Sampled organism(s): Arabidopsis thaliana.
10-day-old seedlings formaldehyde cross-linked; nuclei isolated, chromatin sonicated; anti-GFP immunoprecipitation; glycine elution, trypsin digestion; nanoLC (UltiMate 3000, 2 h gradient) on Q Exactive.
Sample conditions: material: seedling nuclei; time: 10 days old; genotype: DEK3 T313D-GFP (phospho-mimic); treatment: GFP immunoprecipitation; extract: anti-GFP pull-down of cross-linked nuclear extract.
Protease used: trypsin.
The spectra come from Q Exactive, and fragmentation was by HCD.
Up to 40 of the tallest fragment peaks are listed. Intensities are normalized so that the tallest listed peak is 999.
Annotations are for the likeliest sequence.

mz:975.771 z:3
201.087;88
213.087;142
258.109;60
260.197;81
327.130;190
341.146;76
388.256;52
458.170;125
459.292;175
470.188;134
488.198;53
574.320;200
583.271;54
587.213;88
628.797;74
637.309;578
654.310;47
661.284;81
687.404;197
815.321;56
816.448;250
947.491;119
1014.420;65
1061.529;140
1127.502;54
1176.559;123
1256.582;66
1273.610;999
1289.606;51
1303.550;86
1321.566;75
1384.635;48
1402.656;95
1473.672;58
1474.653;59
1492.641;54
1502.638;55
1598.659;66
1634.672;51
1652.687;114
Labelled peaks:
y2 260.197
y3 388.256
y4 459.292
y5 574.320
y6 687.404
y7 816.448
y8 947.491
y9 1061.529
y10 1176.559
y11 1273.610
y11 2+ 637.309
y12 1402.656
y18 2+ 1127.502
b4 488.198
b10 1321.566
b10 2+ 661.284
b13 1652.687
y11-NH3 1256.582
y11-NH3 2+ 628.797
y12-H2O 1384.635
b2-H2O 213.087
b3-H2O 341.146
b4-H2O 470.188
b5-H2O 583.271
b6-H2O 654.310
b10-H2O 1303.550
b13-H2O 1634.672
int(AE) 201.087
int(QE) 258.109
int(PDN) 327.130
int(PDNM) 458.170
int(PDNME) 587.213
Leading candidate: ETQELAK(+162.05)DEDMAEPDNMEIDAQIK, probability 0.85
PTMs: a hexose on K7 | Molecular formula: C119H193N29O52S2 | Matched intensity: 91% | Bond coverage: 14 of 23 | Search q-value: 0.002 | Measured neutral mass: 2924.291 Da